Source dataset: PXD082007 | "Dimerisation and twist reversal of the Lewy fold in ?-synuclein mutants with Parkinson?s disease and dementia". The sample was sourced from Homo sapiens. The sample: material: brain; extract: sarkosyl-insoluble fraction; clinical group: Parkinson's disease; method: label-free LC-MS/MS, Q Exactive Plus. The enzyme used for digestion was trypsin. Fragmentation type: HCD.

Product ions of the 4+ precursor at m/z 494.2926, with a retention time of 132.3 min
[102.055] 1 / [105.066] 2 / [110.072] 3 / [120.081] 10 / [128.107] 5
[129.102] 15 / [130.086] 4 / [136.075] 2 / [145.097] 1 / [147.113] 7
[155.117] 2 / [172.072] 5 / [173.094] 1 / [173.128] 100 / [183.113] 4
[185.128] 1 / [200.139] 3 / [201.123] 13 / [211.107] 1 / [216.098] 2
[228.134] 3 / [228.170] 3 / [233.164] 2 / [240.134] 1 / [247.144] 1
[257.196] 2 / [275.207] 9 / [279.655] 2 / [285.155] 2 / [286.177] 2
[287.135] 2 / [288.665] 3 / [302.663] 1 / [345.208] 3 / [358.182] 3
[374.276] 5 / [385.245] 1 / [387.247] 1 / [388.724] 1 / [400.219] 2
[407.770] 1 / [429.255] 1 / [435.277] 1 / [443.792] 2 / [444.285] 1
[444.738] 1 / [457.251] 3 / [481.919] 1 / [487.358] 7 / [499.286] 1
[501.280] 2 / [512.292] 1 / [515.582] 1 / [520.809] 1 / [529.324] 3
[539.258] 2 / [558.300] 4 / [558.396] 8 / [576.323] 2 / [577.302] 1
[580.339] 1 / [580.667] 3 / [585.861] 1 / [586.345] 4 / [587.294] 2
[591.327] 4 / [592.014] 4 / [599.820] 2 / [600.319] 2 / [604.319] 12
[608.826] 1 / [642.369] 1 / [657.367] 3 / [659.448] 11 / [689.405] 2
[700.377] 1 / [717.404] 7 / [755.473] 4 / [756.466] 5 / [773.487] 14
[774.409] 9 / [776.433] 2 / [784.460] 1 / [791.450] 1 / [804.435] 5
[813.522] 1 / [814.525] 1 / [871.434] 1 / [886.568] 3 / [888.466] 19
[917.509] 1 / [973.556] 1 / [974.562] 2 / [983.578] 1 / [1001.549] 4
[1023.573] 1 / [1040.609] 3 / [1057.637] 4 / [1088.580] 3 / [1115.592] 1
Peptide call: SINSRVFIGNLNTALVKK [70%]; SINSRVFIGNLNTAIVKK [30%]
The I/L forms fit the peaks equally well.
Measured neutral mass: 1973.141 Da
Peaks accounted for for the leading candidate:
  147.11 y1
  275.21 y2
  374.28 y3
  487.36 y4
  558.40 y5
  659.45 y6
  773.49 y7
  387.25 y7²⁺
  886.57 y8
  443.79 y8²⁺
  1057.64 y10
  529.32 y10²⁺
  585.86 y11²⁺
  592.01 y16³⁺
  201.12 b2
  558.30 b5
  279.66 b5²⁺
  657.37 b6
  804.44 b7
  917.51 b8
  1088.58 b10
  129.10 y1-H2O
  130.09 y1-NH3
  257.20 y2-H2O
  755.47 y7-H2O
  756.47 y7-NH3
  435.28 y8-NH3²⁺
  983.58 y9-NH3
  1040.61 y10-NH3
  520.81 y10-NH3²⁺
  183.11 b2-H2O
  700.38 b13-NH3²⁺
  173.13 a2
  172.07 internal-GN
  185.13 internal-AL
  200.14 internal-IN-CO
  216.10 internal-NT
  228.13 internal-IN
  228.17 internal-VK
  247.14 internal-VF
  285.16 internal-IGN
  286.18 internal-TAL
  287.14 internal-NTA
  358.18 internal-NSR
  385.25 internal-TALV
  400.22 internal-LNTA
  457.25 internal-NSRV
  120.08 Imm-F